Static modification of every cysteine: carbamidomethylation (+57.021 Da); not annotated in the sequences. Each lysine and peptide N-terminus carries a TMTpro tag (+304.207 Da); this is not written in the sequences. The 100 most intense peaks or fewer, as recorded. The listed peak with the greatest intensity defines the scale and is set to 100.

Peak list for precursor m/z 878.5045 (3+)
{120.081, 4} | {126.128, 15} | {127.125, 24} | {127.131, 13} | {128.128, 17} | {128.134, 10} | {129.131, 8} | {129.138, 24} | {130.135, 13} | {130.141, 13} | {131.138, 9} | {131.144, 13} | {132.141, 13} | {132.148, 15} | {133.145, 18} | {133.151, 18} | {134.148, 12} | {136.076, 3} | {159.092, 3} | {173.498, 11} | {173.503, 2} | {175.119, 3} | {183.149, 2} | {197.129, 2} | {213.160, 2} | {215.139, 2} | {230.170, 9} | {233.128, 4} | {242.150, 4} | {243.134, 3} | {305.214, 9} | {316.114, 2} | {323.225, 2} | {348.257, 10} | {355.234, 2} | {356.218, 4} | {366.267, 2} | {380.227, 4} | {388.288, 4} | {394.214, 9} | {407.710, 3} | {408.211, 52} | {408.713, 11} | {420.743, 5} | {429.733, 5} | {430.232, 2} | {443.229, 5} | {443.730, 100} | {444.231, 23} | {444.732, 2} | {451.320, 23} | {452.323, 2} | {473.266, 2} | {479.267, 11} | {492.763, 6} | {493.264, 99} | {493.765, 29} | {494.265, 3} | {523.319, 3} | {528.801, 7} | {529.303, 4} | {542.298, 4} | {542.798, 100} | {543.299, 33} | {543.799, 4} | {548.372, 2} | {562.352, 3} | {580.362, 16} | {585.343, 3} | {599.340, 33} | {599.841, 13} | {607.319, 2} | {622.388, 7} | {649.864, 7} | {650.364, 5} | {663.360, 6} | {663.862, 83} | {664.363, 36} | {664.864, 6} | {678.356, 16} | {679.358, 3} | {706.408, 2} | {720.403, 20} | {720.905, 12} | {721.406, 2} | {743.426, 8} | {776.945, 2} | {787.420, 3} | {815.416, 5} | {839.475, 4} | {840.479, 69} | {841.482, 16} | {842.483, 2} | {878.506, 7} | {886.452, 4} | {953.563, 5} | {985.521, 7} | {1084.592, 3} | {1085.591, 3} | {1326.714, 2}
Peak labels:
443.730  b6++
542.798  b8++
493.264  b7++
663.862  b10++
840.479  y4
408.211  b5++
664.363  b10++ M+1
543.299  b8++ M+1
599.340  b9++
493.765  b7++ M+1
127.125  tag reporter
129.138  tag reporter
444.231  b6++ M+1
451.320  y1
720.403  b11++
133.145  tag reporter
133.151  tag reporter
128.128  tag reporter
841.482  y4 M+1
580.362  y2
678.356  b4
132.148  tag reporter
126.128  tag reporter
130.141  tag reporter
127.131  tag reporter
132.141  tag reporter
130.135  tag reporter
131.144  tag reporter
599.841  b9++ M+1
134.148  tag reporter
720.905  b11++ M+1
408.713  b5++ M+1
128.134  tag reporter
131.138  tag reporter
305.214  cleaved tag
129.131  tag reporter
743.426  y3
985.521  b7
878.506  precursor+++
664.864  b10++ M+2
953.563  y5
815.416  b5
650.364  a4
420.743  y4++
356.218  internal LEL
886.452  b6
543.799  b8++ M+2
242.150  internal LQ
136.076  imm Y
1084.592  b8
243.134  internal LE
494.265  b7++ M+2
1085.591  b8 M+1
679.358  b4 M+1
787.420  a5
562.352  y2-H2O
776.945  b12++
355.234  internal LLQ
721.406  b11++ M+2
607.319  b3
842.483  y4 M+2
213.160  internal VL
452.323  y1 M+1
1326.714  b10
215.139  internal LE-CO
444.732  b6++ M+2
Peptide call: NMGAHAVVLELLQIPYEK
P(correct): 99%
Elemental formula: C108[13C]14H199N25[15N]4O32S | Share of listed intensity explained: 88% | Cleavages seen: 15 of 17 | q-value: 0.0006 | Organism: Rattus norvegicus | Neutral mass: 2632.492 Da | Order taken from the database: N1-G3

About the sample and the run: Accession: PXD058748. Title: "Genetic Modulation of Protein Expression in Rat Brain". Organism: Rattus norvegicus. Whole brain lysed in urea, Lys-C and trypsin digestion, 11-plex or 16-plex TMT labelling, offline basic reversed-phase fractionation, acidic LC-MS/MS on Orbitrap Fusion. Sample details: material: whole brain. Enzyme: trypsin. Acquired on Orbitrap Fusion with HCD.